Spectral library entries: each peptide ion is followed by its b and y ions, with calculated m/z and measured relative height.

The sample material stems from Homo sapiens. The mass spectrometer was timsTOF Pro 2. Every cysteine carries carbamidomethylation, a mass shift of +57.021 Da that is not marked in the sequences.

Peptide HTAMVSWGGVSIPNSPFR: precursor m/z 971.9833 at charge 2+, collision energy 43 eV
    239.114; I=29 <b2+>
    310.151; I=61 <b3+>
    419.240; I=5 <y3+>
    441.191; I=47 <b4+>
    506.272; I=63 <y4+>
    540.260; I=52 <b5+>
    627.292; I=41 <b6+>
    717.368; I=100 <y6+>
    813.371; I=55 <b7+>
    830.452; I=50 <y7+>
    870.393; I=63 <b8+>
    917.484; I=52 <y8+>
    927.414; I=21 <b9+>
    1016.552; I=61 <y9+>
    1026.483; I=24 <b10+>
    1073.574; I=49 <y10+>
    1113.515; I=41 <b11+>
    1130.595; I=49 <y11+>
    1226.599; I=24 <b12+>
    1316.675; I=32 <y12+>
    1323.651; I=10 <b13+>
    1403.707; I=29 <y13+>
    1437.694; I=38 <b14+>
    1502.775; I=16 <y14+>
    1524.726; I=25 <b15+>

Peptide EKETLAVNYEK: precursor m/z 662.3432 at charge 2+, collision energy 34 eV
    387.187; I=100 <b3+>
    553.262; I=58 <y4+>
    652.330; I=55 <y5+>
    723.367; I=65 <y6+>
    937.499; I=53 <y8+>
    1066.542; I=35 <y9+>

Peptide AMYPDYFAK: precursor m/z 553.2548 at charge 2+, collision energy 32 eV
    365.218; I=100 <y3+>
    366.148; I=12 <b3+>
    528.282; I=43 <y4+>
    643.309; I=30 <y5+>
    740.361; I=82 <y6+>
    741.291; I=16 <b6+>
    903.425; I=69 <y7+>